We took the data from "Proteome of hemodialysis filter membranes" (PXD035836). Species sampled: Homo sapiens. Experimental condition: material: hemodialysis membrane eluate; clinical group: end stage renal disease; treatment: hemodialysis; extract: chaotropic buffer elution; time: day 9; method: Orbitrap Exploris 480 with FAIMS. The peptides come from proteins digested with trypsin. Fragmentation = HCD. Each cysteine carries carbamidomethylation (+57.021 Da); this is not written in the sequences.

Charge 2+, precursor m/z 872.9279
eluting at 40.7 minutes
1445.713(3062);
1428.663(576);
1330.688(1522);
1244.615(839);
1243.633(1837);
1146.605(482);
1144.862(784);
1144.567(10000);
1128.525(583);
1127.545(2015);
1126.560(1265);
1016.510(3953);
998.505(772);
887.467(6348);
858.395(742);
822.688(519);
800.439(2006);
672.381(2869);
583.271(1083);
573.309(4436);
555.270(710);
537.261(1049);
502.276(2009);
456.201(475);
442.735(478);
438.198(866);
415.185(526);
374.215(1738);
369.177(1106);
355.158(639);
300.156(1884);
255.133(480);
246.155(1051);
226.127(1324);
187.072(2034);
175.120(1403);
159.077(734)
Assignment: DALS(fo)SVQESQVAQQAR
Conf.: fair
Alternative assignments: DALSS(fo)VQESQVAQQAR - speculative
Protein: Apolipoprotein C-III (APOC3, P02656) | Protein's organism: Homo sapiens | Precursor neutral mass: 1743.841 Da
Annotation, assuming the first: a2+ 159.077 | y1+ 175.120 | b2+ 187.072 | y2+ 246.155 | b3+ 300.156 | y3+ 374.215 | b4+ 415.185 | y4+ 502.276 | y5+ 573.309 | b6-H2O+ 583.271 | y6+ 672.381 | y7+ 800.439 | b8+ 858.395 | y8+ 887.467 | y9-H2O+ 998.505 | y9+ 1016.510 | y10-H2O+ 1126.560 | y10-NH3+ 1127.545 | y10+ 1144.567 | y11+ 1243.633 | y12+ 1330.688 | y13-NH3+ 1428.663 | y13+ 1445.713